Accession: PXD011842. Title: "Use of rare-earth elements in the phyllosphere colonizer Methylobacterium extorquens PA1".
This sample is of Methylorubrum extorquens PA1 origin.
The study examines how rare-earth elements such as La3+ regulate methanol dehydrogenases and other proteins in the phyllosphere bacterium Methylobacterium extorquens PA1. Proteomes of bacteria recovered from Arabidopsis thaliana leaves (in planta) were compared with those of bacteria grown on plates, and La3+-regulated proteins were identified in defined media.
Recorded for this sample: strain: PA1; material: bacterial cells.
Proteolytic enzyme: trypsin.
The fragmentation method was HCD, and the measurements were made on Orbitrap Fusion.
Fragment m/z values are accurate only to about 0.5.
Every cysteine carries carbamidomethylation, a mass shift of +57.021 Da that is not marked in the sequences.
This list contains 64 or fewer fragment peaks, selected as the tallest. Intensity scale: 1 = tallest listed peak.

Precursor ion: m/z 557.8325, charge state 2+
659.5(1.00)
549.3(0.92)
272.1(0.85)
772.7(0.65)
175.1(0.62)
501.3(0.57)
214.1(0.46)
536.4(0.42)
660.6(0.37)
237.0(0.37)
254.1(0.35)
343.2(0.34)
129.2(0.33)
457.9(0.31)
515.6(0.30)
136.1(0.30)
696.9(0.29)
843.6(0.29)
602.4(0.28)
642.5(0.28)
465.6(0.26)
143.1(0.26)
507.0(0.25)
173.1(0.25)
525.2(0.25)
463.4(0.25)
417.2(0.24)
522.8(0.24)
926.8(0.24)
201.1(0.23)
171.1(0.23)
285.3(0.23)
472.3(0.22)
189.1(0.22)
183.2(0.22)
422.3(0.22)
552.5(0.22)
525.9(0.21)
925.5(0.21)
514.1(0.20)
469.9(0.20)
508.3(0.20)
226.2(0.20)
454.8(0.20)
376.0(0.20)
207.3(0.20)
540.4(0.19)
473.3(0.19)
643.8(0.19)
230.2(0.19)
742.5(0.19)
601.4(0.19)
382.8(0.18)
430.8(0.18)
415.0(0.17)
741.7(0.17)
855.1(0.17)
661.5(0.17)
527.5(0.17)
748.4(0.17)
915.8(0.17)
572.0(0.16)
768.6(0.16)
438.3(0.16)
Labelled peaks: 175.1 y1 | 602.4 y5 | 659.5 y6 | 772.7 y7 | 843.6 y8 | 422.3 y8²⁺ | 457.9 y9²⁺ | 501.3 y10²⁺ | 201.1 b2 | 272.1 b3 | 343.2 b4 | 285.3 y2-H2O | 183.2 b2-H2O | 254.1 b3-H2O | 438.3 b5-H2O | 173.1 a2 | 642.5 b7 or y6-NH3 | 549.3 parent-H2O²⁺ | 660.6 y6 13C
Leading candidate: LSAALGEIGKR
Chance of being right: 0.99
PTMs: none; Precursor error: -0.1 ppm; Intensity explained: 44%; Bonds covered: 7 of 10; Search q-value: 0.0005